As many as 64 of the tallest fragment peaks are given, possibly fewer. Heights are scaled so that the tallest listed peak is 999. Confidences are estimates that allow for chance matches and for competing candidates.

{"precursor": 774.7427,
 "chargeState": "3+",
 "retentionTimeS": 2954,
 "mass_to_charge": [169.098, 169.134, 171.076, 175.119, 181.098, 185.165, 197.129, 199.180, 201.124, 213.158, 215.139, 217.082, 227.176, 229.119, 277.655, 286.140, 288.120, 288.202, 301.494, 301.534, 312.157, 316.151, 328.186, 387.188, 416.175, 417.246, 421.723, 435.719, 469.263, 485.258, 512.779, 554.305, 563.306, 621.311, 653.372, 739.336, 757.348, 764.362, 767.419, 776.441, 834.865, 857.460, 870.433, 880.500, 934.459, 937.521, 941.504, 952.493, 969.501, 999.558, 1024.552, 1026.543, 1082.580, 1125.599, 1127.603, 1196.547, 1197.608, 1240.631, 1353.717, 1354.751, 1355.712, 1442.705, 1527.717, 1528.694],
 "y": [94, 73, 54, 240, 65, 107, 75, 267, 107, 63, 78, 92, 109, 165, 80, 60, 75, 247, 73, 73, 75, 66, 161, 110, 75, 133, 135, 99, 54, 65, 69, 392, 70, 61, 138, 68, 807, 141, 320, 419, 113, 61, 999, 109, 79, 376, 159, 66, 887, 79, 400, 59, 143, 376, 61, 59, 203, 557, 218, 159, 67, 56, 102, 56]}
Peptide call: ELRGDADLVIDTSGLNVHELR 99%
Formula: C98H164N30O35 | Bonds covered: 14 of 20 | Measured neutral mass: 2321.206 Da
Peaks accounted for: {"870.43": "b8", "969.50": "b9", "757.35": "b7", "1240.63": "y11", "1024.55": "y9", "554.31": "y4", "1125.60": "y10", "937.52": "y8", "767.42": "y6", "288.20": "y2", "175.12": "y1", "1353.72": "y12", "1197.61": "b11", "229.12": "int(DL)", "328.19": "int(DLV)", "941.50": "a9", "1082.58": "b10", "653.37": "y5", "417.25": "y3", "880.50": "y7", "201.12": "int(DL-CO)", "185.17": "int(LV-CO)", "435.72": "b8++", "217.08": "int(DT)", "277.66": "y4++", "215.14": "a2", "563.31": "y10++", "512.78": "y9++", "739.34": "b7-H2O", "485.26": "b9++", "213.16": "int(LV)", "1442.71": "b14", "469.26": "y8++"}

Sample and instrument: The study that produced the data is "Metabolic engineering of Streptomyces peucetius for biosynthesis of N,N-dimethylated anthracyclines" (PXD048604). The sample under study is from Streptomyces peucetius subsp. caesius. Digestion of the proteins employed trypsin. The fragmentation method was HCD, and the measurements were made on Q Exactive HF.